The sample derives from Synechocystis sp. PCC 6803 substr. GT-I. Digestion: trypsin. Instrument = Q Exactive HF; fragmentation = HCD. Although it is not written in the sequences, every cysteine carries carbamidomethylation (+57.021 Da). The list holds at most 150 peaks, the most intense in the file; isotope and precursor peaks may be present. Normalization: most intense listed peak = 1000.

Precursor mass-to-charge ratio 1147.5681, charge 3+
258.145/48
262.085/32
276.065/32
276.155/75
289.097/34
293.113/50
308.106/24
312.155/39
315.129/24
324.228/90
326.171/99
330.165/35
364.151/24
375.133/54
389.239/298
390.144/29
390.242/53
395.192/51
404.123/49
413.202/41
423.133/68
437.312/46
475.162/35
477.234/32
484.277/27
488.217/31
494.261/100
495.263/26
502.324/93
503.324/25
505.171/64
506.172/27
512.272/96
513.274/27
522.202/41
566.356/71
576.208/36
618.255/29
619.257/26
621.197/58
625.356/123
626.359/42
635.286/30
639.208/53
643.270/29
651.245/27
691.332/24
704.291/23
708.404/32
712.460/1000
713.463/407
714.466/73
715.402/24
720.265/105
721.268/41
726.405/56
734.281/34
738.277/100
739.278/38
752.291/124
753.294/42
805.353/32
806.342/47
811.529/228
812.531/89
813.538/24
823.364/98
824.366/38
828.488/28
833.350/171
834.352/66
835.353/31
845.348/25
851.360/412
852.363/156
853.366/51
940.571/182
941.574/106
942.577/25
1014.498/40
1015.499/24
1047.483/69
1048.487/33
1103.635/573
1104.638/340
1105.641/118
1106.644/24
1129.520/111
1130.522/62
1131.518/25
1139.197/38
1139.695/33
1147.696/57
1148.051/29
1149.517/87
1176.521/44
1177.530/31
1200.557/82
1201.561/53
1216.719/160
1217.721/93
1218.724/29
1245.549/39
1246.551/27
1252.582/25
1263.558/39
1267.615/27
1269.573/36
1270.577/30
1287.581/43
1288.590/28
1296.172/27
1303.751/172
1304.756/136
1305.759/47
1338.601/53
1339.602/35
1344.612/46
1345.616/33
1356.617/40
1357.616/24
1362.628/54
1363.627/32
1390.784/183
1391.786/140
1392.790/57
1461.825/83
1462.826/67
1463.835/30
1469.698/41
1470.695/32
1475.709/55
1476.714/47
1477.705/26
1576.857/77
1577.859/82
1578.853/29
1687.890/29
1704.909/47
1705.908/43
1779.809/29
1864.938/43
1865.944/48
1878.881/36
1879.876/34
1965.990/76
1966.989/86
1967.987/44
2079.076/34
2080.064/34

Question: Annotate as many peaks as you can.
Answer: y(2) (276.155); y(3) (389.239); y(4) (502.324); y(6) (712.460); y(7) (811.529); y(8) (940.571); y(9) (1103.635); y(10) (1216.719); y(11) (1303.751); y(12) (1390.784); y(13) (1461.825); y(14) (1576.857); y(15) (1704.909); y(16) (1864.938); y(17) (1965.990); y(18) (2079.076); b(3) (330.165); b(4) (477.234); b(6) (752.291); b(7) (851.360); b(9) (1047.483); b(10) (1176.521); b(11) (1263.558); b(12) (1362.628); b(13) (1475.709); y(2)-H2O (258.145); y(15)-NH3 (1687.890); b(3)-H2O (312.155); b(6)-H2O (734.281); b(7)-H2O (833.350); b(11)-H2O (1245.549); b(12)-H2O (1344.612); a(7) (823.364); int. TC (262.085); int. CD (276.065); int. CQ (289.097); int. YE (293.113); int. FC (308.106); int. QDA (315.129); int. PLI (324.228); int. PVE (326.171); int. SEF (364.151); int. CDV (375.133); int. TCQ (390.144); int. CQD (404.123); int. PVES (413.202); int. FCD (423.133); int. PLIL (437.312); int. CQDA (475.162); int. TCQD (505.171); int. PVESV (512.272); int. FCDV (522.202); int. PLILE (566.356); int. PVESVI (625.356); y(3) M+1 (390.242); y(4) M+1 (503.324); int. TCQD M+1 (506.172); int. PVESV M+1 (513.274); int. PVESVI M+1 (626.359); y(6) M+1 (713.463); y(6) M+2 (714.466); b(6) M+1 (753.294); y(7) M+1 (812.531); y(7) M+2 (813.538); a(7) M+1 (824.366); b(7)-H2O M+1 (834.352); b(7)-H2O M+2 (835.353); b(7) M+1 (852.363); b(7) M+2 (853.366); y(8) M+1 (941.574); y(8) M+2 (942.577); b(9) M+1 (1048.487); y(9) M+1 (1104.638); y(9) M+2 (1105.641); y(9) M+3 (1106.644); b(10) M+1 (1177.530); y(10) M+1 (1217.721); y(10) M+2 (1218.724); b(11)-H2O M+1 (1246.551); y(11) M+1 (1304.756); y(11) M+2 (1305.759); b(12)-H2O M+1 (1345.616); b(12) M+1 (1363.627); y(12) M+1 (1391.786); y(12) M+2 (1392.790); y(13) M+1 (1462.826); y(13) M+2 (1463.835); b(13) M+1 (1476.714); b(13) M+2 (1477.705); y(14) M+1 (1577.859); y(14) M+2 (1578.853); y(15) M+1 (1705.908); y(16) M+1 (1865.944); y(17) M+1 (1966.989); y(17) M+2 (1967.987); y(18) M+1 (2080.064)

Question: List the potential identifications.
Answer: LSEFCDVPVESVITCQDASSIYEVPLILEK
Est. probability: 0.99
Lower-ranked matches: -

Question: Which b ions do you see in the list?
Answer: b3, b4, b6, b7, b9, b10, b11, b12 and b13.